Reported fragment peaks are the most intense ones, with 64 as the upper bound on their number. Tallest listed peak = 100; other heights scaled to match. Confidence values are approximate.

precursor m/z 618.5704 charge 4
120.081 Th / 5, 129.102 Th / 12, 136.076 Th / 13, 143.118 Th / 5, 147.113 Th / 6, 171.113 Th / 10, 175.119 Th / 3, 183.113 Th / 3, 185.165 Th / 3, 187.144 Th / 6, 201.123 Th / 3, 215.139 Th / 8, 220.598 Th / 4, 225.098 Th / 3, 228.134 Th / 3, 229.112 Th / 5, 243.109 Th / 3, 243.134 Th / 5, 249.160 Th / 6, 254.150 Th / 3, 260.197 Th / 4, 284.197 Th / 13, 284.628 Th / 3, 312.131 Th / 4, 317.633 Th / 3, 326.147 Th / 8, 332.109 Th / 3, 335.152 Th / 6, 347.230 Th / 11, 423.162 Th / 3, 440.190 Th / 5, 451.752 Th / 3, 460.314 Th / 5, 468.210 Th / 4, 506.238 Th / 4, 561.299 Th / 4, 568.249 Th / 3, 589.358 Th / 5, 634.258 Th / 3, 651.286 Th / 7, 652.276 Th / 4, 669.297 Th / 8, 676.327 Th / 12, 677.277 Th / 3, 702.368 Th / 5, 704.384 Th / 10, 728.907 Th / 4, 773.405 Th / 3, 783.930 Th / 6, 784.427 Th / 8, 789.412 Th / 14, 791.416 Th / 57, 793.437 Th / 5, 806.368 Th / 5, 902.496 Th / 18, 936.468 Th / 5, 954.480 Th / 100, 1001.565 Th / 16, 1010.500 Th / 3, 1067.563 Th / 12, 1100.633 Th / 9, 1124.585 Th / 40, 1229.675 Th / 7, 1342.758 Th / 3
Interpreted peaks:
m/z 175.119: y1
m/z 561.299: y4
m/z 676.327: y5
m/z 789.412: y6
m/z 902.496: y7
m/z 451.752: y7++
m/z 1001.565: y8
m/z 1100.633: y9
m/z 1229.675: y10
m/z 1342.758: y11
m/z 728.907: y12++
m/z 783.930: y13-H2O++
m/z 784.427: y13-NH3++
Ranking:
1. [Acetyl]-MAGNQQTIQNLEVVLIDEEKR isolated at M+1: 70%
2. [Acetyl]-MAGN[Deamidated]QQTIQNLEVVLIDEEKR: 10%
A deamidated peptide is hard to tell from a heavier isotope of the unmodified one.
Measured neutral mass: 2470.252 Da (M+1 peak)

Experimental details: In terms of species, the sample is from Borreliella burgdorferi. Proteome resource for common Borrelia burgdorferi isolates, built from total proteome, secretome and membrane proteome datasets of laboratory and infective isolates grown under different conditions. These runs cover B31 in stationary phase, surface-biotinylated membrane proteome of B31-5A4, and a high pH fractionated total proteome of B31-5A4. Sample details: run type: fraction series; strain: B31-5A4; extract: total proteome, high pH reversed-phase fractionation; fraction: fraction 14.